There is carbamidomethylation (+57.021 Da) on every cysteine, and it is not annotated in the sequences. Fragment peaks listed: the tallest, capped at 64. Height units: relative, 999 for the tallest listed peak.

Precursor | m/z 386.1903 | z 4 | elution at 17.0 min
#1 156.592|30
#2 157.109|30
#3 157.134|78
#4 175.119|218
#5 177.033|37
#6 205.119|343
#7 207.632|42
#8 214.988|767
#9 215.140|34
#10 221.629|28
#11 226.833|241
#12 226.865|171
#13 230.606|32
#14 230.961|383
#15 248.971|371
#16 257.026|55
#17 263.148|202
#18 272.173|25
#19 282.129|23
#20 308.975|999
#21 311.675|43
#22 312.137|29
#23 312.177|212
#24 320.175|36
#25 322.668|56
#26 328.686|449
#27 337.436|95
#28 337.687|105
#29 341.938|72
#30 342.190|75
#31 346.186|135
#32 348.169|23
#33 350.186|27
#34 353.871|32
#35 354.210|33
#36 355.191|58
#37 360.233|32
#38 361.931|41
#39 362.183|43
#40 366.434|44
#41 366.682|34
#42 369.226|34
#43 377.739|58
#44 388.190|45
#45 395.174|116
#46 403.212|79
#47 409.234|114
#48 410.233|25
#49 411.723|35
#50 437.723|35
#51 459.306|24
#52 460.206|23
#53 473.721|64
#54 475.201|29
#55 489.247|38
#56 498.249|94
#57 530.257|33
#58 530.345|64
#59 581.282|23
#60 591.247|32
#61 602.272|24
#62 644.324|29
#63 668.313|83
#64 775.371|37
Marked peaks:
175.12,y1
312.18,y2
156.59,y2²⁺
409.23,y3
205.12,y3²⁺
581.28,y5
668.31,y6
644.32,b6
322.67,b6²⁺
775.37,b7
388.19,b7²⁺
437.72,b8²⁺
157.11,y1-H2O
602.27,y11-NH3²⁺
157.13,a2
Call: ALHQHGMVSGDPHR
Estimated confidence: very strong, 99%
Lower-ranked matches: none
Formula: C64H100N24O19S
Calculated mass: 1540.7317 Da
Share of listed intensity explained: 20%
Cleavages seen: 7 of 13
Protein match: Lipopolysaccharide core heptose(II) kinase WaaY (waaY, P27240)
Location: 150-163
Species: Escherichia coli
Precursor neutral mass: 1540.732 Da
Termini: one end was not made by the enzyme
Residues whose order the peaks leave open: A1-G6, G10-D11

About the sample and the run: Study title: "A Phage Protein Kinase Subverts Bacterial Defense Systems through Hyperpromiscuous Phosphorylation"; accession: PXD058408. The sample was sourced from Escherichia coli. Experimental condition: material: cells. Protein cleavage by trypsin. The fragmentation method was HCD.